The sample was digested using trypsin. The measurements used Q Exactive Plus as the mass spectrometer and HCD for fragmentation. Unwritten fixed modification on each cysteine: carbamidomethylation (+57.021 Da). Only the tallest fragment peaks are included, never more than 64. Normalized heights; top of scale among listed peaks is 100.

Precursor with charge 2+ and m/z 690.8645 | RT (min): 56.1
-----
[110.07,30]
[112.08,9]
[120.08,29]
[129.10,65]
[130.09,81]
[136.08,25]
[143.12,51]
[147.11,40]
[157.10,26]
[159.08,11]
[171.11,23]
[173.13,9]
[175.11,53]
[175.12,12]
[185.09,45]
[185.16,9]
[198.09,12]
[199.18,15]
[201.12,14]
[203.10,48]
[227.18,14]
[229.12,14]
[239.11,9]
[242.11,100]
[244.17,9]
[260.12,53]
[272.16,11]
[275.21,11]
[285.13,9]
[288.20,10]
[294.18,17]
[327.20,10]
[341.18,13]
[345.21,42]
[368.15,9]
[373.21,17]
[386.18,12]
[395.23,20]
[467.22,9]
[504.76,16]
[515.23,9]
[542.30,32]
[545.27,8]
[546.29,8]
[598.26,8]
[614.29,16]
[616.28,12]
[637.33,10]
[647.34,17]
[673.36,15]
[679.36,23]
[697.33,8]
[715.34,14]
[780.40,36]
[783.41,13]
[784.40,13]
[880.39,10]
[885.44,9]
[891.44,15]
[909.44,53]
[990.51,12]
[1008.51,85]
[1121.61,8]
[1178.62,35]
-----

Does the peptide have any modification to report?
Nope.

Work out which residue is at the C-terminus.
The residue is lysine (K).

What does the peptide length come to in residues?
The peptide is 12 residues long.

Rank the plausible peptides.
- TTGIVETHFTFK | very high

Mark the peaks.
Imm-H (110.07), Imm-F (120.08), y1-H2O (129.10), y1-NH3 (130.09), internal GI-CO (143.12), y1 (147.11), internal TG (159.08), internal GI (171.11), a2 (175.11), b2-H2O (185.09), internal VE-CO (201.12), b2 (203.10), internal VE (229.12), internal TH (239.11), b3-H2O (242.11), b3 (260.12), internal TGI (272.16), internal HF (285.13), y2 (294.18), a4 (345.21), internal ETH (368.15), b4 (373.21), internal THF (386.18), y3 (395.23), internal VETH (467.22), y8++ (504.76), internal ETHF (515.23), y4 (542.30), y5 (679.36), y6 (780.40), y7-H2O (891.44), y7 (909.44), y8-H2O (990.51), y8 (1008.51), y10 (1178.62)

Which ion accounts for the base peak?
The peak at m/z 242.11 belongs to b3-H2O, i.e. the first 3 residues (TTG), charge 1+ after loss of water.